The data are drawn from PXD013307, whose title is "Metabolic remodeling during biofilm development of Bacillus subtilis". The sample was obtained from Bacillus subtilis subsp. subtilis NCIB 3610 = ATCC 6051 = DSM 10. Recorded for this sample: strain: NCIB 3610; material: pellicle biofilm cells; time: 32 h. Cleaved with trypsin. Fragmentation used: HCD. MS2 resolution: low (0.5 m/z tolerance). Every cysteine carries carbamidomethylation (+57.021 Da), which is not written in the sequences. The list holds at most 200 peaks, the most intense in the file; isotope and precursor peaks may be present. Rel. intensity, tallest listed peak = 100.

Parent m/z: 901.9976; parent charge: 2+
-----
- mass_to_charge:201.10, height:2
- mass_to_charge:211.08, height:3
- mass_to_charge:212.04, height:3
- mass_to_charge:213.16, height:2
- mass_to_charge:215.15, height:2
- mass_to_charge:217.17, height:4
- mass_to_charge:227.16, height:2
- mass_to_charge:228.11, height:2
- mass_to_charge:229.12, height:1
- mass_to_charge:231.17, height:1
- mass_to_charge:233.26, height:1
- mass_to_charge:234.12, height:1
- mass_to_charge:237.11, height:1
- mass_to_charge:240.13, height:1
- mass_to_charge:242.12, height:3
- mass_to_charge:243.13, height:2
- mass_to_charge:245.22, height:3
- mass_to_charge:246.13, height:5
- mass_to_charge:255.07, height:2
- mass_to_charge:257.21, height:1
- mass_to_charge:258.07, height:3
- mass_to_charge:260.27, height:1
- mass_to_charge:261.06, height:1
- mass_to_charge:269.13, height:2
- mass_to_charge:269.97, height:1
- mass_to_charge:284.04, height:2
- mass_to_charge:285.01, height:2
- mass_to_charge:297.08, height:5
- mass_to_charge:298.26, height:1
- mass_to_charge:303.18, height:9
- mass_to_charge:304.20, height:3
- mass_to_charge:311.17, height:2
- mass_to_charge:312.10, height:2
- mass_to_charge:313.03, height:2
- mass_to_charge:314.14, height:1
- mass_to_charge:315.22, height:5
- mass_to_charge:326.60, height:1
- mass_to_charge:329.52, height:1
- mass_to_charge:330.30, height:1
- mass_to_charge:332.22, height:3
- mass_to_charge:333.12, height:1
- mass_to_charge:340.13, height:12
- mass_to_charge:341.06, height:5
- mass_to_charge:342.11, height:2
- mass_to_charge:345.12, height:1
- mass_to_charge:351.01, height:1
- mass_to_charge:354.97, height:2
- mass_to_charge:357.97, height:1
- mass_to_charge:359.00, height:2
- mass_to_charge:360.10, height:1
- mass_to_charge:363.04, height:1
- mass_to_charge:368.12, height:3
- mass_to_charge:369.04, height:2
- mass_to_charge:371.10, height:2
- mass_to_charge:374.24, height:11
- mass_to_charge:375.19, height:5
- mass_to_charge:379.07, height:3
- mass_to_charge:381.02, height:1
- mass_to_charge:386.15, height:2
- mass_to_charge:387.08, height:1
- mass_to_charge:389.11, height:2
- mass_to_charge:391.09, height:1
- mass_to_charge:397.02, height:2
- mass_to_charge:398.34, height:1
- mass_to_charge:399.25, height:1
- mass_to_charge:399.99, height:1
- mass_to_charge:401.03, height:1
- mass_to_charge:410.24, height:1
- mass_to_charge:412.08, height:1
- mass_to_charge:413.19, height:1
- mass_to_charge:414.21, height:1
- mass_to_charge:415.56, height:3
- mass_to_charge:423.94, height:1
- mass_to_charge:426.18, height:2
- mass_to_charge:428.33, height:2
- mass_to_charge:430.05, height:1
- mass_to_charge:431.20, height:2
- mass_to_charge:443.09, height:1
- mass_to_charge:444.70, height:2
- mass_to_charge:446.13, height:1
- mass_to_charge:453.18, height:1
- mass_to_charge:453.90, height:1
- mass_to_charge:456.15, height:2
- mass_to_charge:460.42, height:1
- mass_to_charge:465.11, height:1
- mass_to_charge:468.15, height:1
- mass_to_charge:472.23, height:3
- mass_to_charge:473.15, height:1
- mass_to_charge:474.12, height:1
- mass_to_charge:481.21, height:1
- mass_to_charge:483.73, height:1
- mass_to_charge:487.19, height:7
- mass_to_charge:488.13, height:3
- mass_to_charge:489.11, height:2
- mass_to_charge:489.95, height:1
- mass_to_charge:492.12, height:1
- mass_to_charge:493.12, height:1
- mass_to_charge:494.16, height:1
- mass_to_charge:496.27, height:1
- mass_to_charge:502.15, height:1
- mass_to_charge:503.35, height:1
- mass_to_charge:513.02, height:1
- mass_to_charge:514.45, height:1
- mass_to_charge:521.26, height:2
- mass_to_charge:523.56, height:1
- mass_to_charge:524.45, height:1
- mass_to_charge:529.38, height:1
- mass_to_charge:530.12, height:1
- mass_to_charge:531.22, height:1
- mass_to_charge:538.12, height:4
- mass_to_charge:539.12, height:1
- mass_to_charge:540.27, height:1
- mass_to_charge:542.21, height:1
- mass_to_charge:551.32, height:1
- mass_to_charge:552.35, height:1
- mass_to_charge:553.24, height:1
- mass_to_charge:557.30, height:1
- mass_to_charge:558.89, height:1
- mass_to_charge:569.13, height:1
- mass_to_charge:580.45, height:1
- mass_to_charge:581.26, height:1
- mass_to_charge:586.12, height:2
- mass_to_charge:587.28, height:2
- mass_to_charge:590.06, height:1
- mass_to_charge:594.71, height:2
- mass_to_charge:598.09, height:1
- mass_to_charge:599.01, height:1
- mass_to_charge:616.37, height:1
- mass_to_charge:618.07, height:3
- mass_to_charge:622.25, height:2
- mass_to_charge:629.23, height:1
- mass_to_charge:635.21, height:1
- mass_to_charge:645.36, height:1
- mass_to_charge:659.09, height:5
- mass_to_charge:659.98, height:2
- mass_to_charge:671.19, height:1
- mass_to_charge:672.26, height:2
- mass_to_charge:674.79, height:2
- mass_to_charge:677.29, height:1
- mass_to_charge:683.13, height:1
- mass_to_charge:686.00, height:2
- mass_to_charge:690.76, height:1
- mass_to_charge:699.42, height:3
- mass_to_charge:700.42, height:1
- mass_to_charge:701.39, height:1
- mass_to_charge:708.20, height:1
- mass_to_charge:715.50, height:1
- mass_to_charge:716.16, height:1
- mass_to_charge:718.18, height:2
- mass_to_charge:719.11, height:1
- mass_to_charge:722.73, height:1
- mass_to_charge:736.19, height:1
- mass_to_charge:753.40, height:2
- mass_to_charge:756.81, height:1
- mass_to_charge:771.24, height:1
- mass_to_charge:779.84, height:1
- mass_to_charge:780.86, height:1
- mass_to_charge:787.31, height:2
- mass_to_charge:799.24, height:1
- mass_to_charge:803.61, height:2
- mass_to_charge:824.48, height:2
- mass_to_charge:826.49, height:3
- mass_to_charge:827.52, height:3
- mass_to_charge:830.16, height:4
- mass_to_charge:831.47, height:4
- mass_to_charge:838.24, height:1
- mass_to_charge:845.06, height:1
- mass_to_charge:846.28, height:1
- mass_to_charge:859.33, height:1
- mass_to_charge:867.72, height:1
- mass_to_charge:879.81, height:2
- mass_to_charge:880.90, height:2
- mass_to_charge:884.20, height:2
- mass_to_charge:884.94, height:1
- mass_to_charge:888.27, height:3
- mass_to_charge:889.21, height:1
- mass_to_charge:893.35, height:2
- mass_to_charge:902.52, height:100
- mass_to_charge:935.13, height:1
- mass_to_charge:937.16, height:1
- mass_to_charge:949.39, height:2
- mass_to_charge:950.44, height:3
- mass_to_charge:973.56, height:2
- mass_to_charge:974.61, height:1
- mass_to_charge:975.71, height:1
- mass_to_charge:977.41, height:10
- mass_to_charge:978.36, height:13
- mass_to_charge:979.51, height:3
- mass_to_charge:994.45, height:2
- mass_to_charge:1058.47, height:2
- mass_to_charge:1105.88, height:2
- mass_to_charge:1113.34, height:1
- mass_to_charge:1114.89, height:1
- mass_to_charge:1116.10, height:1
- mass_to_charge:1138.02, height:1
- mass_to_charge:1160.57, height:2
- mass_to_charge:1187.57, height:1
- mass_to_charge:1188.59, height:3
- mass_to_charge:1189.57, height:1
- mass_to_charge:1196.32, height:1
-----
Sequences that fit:
  TVRDNIMFPLEIAGVK [99%]
Modified residues: none | Formula: C81H135N21O23S | Theoretical neutral mass: 1801.9760 Da | Error: +2.6 ppm | Explained intensity: 15% | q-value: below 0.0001 | Precursor neutral mass: 1801.981 Da | Stretches of unproven order: T1-V2, R3-D4, N5-I6, P9-L10, V15-K16
Ions assigned: 201.10 = b2; 228.11 = y2-H2O; 246.13 = y2; 303.18 = y3; 340.13 = b3-NH3; 374.24 = y4; 472.23 = b4; 473.15 = b4+i; 616.37 = y6; 659.09 = b11^2; 699.42 = b6; 700.42 = b6+i; 826.49 = y8; 973.56 = y9; 974.61 = y9+i; 977.41 = b8; 1187.57 = b10